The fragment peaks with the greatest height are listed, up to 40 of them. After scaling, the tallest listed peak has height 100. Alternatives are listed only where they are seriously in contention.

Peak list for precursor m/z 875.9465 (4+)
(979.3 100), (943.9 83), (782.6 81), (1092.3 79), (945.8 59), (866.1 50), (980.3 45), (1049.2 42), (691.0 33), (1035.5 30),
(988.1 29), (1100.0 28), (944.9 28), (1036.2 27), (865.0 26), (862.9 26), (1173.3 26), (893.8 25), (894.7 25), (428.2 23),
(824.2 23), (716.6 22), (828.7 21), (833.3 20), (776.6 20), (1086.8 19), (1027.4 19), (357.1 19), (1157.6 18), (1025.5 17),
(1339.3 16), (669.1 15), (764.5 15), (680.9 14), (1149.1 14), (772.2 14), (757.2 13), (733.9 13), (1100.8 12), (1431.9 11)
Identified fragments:
357.1 b3
428.2 b4
669.1 b6
680.9 b12++
691.0 y18+++
716.6 b13++
893.8 y15++
943.9 y16++
945.8 b8
979.3 y17++
1025.5 y27+++
1027.4 y9
1035.5 y18++
1049.2 y28+++
1092.3 y29+++
1100.0 y20++
1157.6 y21++
1431.9 b13
Possible sequences:
* [+43.0058]-AIEALKEFNEDGALAVLQQFKDSDLSHVQNK [low]
Observed mass: 3499.757 Da

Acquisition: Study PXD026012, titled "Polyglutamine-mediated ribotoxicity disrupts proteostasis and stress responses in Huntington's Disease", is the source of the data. Species in the dataset: Homo sapiens and Mus musculus. Experimental condition: method: CID, ion trap MS/MS peak list (MaxQuant). Digestion: trypsin. Expect fragment mass errors of up to 0.5 m/z.